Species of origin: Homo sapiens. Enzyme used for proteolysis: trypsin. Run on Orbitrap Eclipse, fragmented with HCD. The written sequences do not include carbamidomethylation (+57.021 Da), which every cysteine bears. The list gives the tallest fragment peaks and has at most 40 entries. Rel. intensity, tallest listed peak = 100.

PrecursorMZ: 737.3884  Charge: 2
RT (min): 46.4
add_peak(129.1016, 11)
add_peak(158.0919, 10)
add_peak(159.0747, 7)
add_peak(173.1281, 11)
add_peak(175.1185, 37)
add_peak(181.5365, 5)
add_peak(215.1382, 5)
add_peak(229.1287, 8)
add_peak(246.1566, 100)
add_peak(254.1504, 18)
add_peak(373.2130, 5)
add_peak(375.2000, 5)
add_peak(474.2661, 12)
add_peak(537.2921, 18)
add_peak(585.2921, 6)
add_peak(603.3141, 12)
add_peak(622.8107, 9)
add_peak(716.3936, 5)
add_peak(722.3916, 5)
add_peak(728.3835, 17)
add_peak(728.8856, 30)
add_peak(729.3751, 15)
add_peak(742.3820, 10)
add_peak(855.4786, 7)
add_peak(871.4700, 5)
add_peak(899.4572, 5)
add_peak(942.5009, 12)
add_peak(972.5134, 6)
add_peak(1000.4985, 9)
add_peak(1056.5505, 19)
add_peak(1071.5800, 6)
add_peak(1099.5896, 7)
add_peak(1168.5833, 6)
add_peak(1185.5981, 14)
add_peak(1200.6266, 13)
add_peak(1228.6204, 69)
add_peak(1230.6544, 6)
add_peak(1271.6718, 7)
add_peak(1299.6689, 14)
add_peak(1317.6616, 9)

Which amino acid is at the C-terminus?
Residue: arginine (R).

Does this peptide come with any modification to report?
The answer is no.

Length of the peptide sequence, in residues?
13 residues long.

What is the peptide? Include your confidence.
ASLENSLREVEAR
Confidence: 0.99

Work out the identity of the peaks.
y1 = 175.1185; y2 = 246.1566; y3 = 375.2000; y4 = 474.2661; y5 = 603.3141; y9²⁺ = 537.2921; b2 = 159.0747; b8 = 871.4700; b9 = 1000.4985; b10 = 1099.5896; b11 = 1228.6204; b12 = 1299.6689; y1-NH3 = 158.0919; y2-NH3 = 229.1287; y5-H2O = 585.2921; y6-NH3 = 742.3820; y7-NH3 = 855.4786; y8-NH3 = 942.5009; y9-NH3 = 1056.5505; y10-NH3 = 1185.5981; b3-H2O = 254.1504; a9 = 972.5134; a10 = 1071.5800; a11 = 1200.6266; a12 = 1271.6718; parent-H2O²⁺ = 728.3835; parent-NH3²⁺ = 728.8856

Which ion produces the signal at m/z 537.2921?
The signal at m/z 537.2921 is annotated y9²⁺: the last 9 residues (NSLREVEAR), charge 2+.